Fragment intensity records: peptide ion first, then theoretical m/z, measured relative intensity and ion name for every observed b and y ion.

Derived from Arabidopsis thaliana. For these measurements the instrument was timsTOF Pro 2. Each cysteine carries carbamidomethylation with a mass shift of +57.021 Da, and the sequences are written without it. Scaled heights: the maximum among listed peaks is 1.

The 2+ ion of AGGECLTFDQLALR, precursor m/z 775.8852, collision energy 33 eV
- 288.203, Intensität 0.24 <y2>
- 359.240, Intensität 0.34 <y3>
- 472.324, Intensität 0.37 <y4>
- 475.161, Intensität 0.35 <b5>
- 588.245, Intensität 0.60 <b6>
- 600.383, Intensität 0.54 <y5>
- 689.292, Intensität 0.72 <b7>
- 715.410, Intensität 0.64 <y6>
- 836.361, Intensität 0.24 <b8>
- 862.478, Intensität 1.00 <y7>
- 951.388, Intensität 0.53 <b9>
- 963.526, Intensität 0.82 <y8>
- 1076.610, Intensität 0.21 <y9>
- 1079.446, Intensität 0.18 <b10>
- 1192.530, Intensität 0.21 <b11>
- 1236.641, Intensität 0.32 <y10>
- 1263.567, Intensität 0.15 <b12>

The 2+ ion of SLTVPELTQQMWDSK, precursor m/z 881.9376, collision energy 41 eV
- 302.171, Intensität 0.52 <b3>
- 535.251, Intensität 0.52 <y4>
- 666.292, Intensität 0.59 <y5>
- 794.350, Intensität 0.42 <y6>
- 1023.456, Intensität 1.00 <y8>
- 1265.583, Intensität 0.34 <y10>
- 1362.636, Intensität 0.51 <y11>
- 1414.703, Intensität 0.14 <b12>

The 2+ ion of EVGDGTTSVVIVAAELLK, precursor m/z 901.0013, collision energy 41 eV
- 401.167, Intensität 0.61 <b4>
- 458.188, Intensität 0.40 <b5>
- 559.236, Intensität 0.99 <b6>
- 573.361, Intensität 0.45 <y5>
- 644.398, Intensität 1.00 <y6>
- 660.284, Intensität 0.51 <b7>
- 743.466, Intensität 0.72 <y7>
- 747.316, Intensität 0.48 <b8>
- 846.384, Intensität 0.18 <b9>
- 856.550, Intensität 0.42 <y8>
- 945.452, Intensität 0.37 <b10>
- 955.619, Intensität 0.85 <y9>
- 1054.687, Intensität 0.59 <y10>
- 1058.536, Intensität 0.43 <b11>
- 1141.719, Intensität 0.43 <y11>
- 1242.767, Intensität 0.39 <y12>
- 1343.814, Intensität 0.71 <y13>
- 1572.884, Intensität 0.37 <y16>